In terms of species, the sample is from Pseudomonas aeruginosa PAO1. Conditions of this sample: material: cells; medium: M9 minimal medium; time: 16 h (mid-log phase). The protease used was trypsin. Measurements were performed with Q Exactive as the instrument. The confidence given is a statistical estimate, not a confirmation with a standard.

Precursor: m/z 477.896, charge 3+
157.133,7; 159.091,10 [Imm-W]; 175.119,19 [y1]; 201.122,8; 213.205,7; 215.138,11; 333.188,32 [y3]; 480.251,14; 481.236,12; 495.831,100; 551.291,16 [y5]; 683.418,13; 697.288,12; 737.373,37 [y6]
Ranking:
* GDTNGHLWAFSAR, good, 90%
Modifications: none | Bond coverage: 4 of 12 | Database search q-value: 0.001 | Taxon: Pseudomonas aeruginosa | Order not fixed by the main ion series: G1-L7, A9-F10, S11-A12